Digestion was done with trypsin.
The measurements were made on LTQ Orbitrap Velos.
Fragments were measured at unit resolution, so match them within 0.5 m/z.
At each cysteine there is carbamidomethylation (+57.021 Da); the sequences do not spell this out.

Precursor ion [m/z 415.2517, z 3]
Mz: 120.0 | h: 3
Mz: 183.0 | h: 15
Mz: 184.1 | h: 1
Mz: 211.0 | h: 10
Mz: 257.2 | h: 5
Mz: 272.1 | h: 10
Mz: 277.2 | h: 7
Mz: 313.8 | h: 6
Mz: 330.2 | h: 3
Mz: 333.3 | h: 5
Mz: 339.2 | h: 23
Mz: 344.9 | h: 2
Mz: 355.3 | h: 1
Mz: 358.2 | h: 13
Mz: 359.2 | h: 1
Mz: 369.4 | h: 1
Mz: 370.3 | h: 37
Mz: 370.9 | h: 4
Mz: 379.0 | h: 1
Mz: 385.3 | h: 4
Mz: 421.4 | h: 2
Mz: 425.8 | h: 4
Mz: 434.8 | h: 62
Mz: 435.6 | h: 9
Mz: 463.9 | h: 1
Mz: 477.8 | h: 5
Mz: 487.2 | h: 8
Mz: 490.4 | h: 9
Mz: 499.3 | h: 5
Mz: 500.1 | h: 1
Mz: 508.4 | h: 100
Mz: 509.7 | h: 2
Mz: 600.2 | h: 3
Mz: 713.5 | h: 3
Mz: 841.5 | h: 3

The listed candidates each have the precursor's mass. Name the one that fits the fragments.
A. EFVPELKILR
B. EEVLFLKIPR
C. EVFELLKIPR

EVFELLKIPR, candidate C. Matches among the b and y ions: 2 for A, 6 for B and 8 for C.

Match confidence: near certain, 99%
Assignments: 272.1 y2; 385.3 y3; 257.2 y4 2+; 313.8 y5 2+; 370.3 y6 2+; 434.8 y7 2+; 508.4 y8 2+; 339.2 y8 3+; 425.8 y7-H2O 2+; 499.3 y8-H2O 2+; 211.0 b2-H2O; 358.2 b3-H2O; 841.5 b7-H2O; 421.4 b7-H2O 2+; 477.8 b8-H2O 2+; 487.2 b4-H2O or b8 2+; 120.0 Imm-F; 359.2 b3-H2O isotope